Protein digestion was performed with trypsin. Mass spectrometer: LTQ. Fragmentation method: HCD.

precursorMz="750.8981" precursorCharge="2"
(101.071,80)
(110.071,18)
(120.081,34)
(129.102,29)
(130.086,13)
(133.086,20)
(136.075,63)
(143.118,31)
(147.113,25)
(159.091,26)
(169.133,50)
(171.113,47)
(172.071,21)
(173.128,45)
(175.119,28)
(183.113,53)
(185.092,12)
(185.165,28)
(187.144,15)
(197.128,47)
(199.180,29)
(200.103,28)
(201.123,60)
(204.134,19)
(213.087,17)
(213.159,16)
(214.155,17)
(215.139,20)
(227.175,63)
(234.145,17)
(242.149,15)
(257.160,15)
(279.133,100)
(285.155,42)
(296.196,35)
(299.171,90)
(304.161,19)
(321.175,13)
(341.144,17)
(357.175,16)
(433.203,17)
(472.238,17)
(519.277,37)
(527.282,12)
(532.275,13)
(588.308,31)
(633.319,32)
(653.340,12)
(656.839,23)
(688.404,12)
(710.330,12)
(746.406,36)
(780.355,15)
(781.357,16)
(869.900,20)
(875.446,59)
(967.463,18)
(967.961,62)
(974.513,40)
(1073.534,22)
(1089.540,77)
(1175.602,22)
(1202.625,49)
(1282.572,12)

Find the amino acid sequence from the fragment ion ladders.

Neutral precursor mass: 1499.782 Da, from m/z 750.8981 at charge 2+.

y ions: C-terminus first, starting mass water plus a proton (19.018):
y1 175.119: +156.101 = R
y2 304.161: +129.042 = E
y3 433.203: +129.042 = E
y4 532.275: +99.072 = V
y5 633.319: +101.044 = T
y6 746.406: +113.087 = L/I
y7 875.446: +129.040 = E
y8 974.513: +99.067 = V
y9 1089.540: +115.027 = D
y10 1202.625: +113.085 = L/I
Whole peptide (MH+) minus the last y ion: 298.16 = an unassigned stretch

b ladder, starting at 1.007 for a proton, read from the N-terminus:
b2 171.113: +170.106 = a gap (could be A + V, or G + L/I, in either order)
b3 299.171: +128.058 = Q
b5 527.282: +228.111 = a gap (could be D + L/I, or E + V, or M + P, in either order)

Sequence with mass gaps: <gap 170.106>QLDVELTVEER. Any L could be I.

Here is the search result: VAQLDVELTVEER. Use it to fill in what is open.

VA weighs 170.106, for the gap of 170.106.
Its calculated mass is 1499.783 Da, and the precursor gives 1499.782.

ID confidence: very high
Peak annotations: 101.07 (imm Q) | 143.12 (a2+) | 171.11 (b2+) | 175.12 (y1+) | 299.17 (b3+) | 304.16 (y2+) | 357.18 (internal QLD) | 433.20 (y3+) | 527.28 (b5+) | 532.28 (y4+) | 633.32 (y5+) | 656.84 (y11-H2O++) | 746.41 (y6+) | 875.45 (y7+) | 974.51 (y8+) | 1089.54 (y9+) | 1202.63 (y10+)